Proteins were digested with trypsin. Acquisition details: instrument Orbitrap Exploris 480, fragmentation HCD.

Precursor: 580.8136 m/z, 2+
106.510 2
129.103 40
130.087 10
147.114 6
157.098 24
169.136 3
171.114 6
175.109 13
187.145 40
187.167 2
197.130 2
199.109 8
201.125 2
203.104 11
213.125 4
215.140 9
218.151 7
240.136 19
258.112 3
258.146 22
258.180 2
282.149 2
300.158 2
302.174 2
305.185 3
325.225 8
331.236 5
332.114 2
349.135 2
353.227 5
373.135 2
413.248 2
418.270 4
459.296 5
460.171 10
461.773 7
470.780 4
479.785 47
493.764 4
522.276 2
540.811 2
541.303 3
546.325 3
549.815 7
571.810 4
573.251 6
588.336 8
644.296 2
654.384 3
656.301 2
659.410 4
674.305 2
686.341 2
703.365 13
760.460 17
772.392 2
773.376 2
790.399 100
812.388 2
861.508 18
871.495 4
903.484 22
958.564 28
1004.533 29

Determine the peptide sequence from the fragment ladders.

The precursor appears at m/z 580.8136 with charge 2+; its neutral mass is 1159.613 Da.

Stepping through the y ions from the C-terminus, beginning from water plus a proton (19.018):
y1 147.114: +128.096 = K
y2 218.151: +71.037 = A
y3 331.236: +113.085 = L/I
y4 459.296: +128.060 = Q
y5 588.336: +129.040 = E
y6 703.365: +115.029 = D
y7 790.399: +87.034 = S
y8 903.484: +113.085 = L/I
y9 1004.533: +101.049 = T
Step from the final y ion to the whole peptide (MH+): 156.09 = tentatively R, or G + V, order unknown

Stepping through the b ions from the N-terminus, beginning from a proton (1.007):
b? 157.098: +156.091 = tentatively R, or G + V, order unknown
b? 258.146: +101.048 = T

These singly charged ions give only part of the sequence: [156.091 Da]TLSDEQLAK. L = Leu or Ile.

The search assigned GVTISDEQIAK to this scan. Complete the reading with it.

Gap 156.091 -> GV (156.090)
The whole peptide comes to 1159.608 Da, against 1159.613 measured.

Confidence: 0.99
Peak assignments: 147.114 = y1, 218.151 = y2, 331.236 = y3, 459.296 = y4, 588.336 = y5, 703.365 = y6, 790.399 = y7, 903.484 = y8, 1004.533 = y9, 157.098 = b2, 258.146 = b3, 130.087 = y1-NH3, 201.125 = y2-NH3, 686.341 = y6-NH3, 772.392 = y7-H2O, 773.376 = y7-NH3, 493.764 = y9-H2O++, 240.136 = b3-H2O, 812.388 = b8-H2O, 129.103 = a2, 571.810 = prec-H2O++, 187.145 = internal TI-CO, 197.130 = internal TI-H2O, 215.140 = internal TI, 258.112 = internal EQ, 302.174 = internal TIS, 373.135 = internal DEQ, 460.171 = internal SDEQ
Another precursor seems to contribute: TTPTTLQIGTK, charge 2, m/z 580.83; its peaks: 203.104 = b2, 300.158 = b3, 305.185 = y3, 418.270 = y4, 546.325 = y5, 659.410 = y6, 760.460 = y7, 861.508 = y8, 958.564 = y9